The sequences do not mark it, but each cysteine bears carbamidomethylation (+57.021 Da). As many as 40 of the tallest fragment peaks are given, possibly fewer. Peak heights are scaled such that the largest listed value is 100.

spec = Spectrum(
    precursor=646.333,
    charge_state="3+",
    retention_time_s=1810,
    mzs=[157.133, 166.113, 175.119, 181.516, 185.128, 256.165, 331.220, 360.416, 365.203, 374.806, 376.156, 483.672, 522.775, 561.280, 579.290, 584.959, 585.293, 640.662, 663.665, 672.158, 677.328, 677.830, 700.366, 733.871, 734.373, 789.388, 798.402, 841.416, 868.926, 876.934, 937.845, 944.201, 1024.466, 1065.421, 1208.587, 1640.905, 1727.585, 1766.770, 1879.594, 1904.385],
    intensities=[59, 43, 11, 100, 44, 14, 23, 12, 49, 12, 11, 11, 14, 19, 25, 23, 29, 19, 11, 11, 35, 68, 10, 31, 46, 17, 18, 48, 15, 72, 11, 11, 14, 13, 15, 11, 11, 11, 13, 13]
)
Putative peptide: ALASQLGHDLSDSPVDRR (0.90)
Modifications: none; Calculated mass: 1935.9763 Da; Matched intensity: 60%; Protein: Uncharacterized protein (CHLRE_09g387912v5, A0A2K3DDV8); Species: Chlamydomonas reinhardtii; Measured neutral mass: 1935.977 Da; Order not shown by the fragments: A1-L2, S4-Q5, G7-D9, L10-D12, S13-D16
Fragment matches: y1 at 175.119; y2 at 331.220; y2^2 at 166.113; y6^2 at 365.203; y9^2 at 522.775; y12^2 at 677.328; y13^2 at 733.871; y15^2 at 841.416; y15^3 at 561.280; y16^2 at 876.934; y16^3 at 584.959; b2 at 185.128; b3 at 256.165; b12 at 1208.587; y14-NH3^2 at 789.388; a2 at 157.133; precursor-NH3^3 at 640.662; y16^3 M+1 at 585.293; y13^2 M+1 at 734.373

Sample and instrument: The sample was taken from Chlamydomonas reinhardtii. The sample: strain: CC-4422 (dhc1b-3, mt+); genotype: dhc1b-3 temperature-sensitive dynein-2 heavy chain mutant; material: cilia; treatment: 34 °C for 10 hours, in situ DSSO cross-linking; medium: Tris-acetate-phosphate (TAP); extract: DSSO cross-linked peptides, size exclusion chromatography fraction; fraction: SEC C4. The protease here was trypsin. The instrument in this experiment was Orbitrap Eclipse.